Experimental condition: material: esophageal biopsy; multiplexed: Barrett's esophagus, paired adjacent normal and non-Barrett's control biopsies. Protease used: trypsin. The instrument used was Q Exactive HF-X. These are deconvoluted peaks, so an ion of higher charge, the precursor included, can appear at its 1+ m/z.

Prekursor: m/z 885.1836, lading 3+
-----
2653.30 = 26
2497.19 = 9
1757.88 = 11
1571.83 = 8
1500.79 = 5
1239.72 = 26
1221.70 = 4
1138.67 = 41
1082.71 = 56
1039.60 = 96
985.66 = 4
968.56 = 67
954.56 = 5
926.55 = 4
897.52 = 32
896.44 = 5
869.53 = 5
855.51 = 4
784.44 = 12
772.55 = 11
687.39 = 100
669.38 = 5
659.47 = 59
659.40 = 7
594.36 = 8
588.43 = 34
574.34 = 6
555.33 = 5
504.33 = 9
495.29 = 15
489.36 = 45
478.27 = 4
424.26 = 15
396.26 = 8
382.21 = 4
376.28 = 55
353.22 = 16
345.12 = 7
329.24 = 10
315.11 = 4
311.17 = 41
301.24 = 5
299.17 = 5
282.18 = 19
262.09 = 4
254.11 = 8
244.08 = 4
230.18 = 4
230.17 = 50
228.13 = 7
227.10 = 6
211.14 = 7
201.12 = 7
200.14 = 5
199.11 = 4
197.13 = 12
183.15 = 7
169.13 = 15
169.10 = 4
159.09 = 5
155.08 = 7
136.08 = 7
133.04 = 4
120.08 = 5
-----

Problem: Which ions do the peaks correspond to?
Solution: 376.28 (y1) | 489.36 (y2) | 588.43 (y3) | 659.47 (y4) | 772.55 (y5) | 985.66 (y7) | 1082.71 (y8) | 687.39 (b4) | 784.44 (b5) | 897.52 (b6) | 968.56 (b7) | 1039.60 (b8) | 1138.67 (b9) | 1239.72 (b10) | 1500.79 (b12) | 1571.83 (b13) | 926.55 (y16-H2O++) | 669.38 (b4-H2O) | 1221.70 (b10-H2O) | 869.53 (a6) | 169.10 (internal-AP) | 169.13 (internal-PV-CO) | 183.15 (internal-PL-CO) | 197.13 (internal-PV) | 200.14 (internal-NI-CO) | 201.12 (internal-VT) | 211.14 (internal-PL) | 228.13 (internal-NI) | 244.08 (internal-TC[Carbamidomethyl]-H2O) | 262.09 (internal-TC[Carbamidomethyl]) | 282.18 (internal-PLA) | 299.17 (internal-NIA) | 311.17 (internal-PVN) | 353.22 (internal-PLAA) | 382.21 (internal-APVN) | 424.26 (internal-PVNI) | 495.29 (internal-PVNIA) | 574.34 (internal-SEK[TMT6plex]) | 594.36 (internal-PVNIAV) | 133.04 (imm(C(cam))) | 230.17 (whole tag)

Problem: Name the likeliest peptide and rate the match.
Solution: [Acetyl]-ASEK[TMT6plex]PLAAVTC[Carbamidomethyl]TAPVNIAVIK[TMT6plex] 99%

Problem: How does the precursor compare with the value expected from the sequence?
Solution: Theoretical m/z = 885.1836, thus error = 0.0 ppm.

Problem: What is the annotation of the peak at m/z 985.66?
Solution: Peak at m/z 985.66, assigned y7: the last 7 residues (VNIAVIK), charge 1+.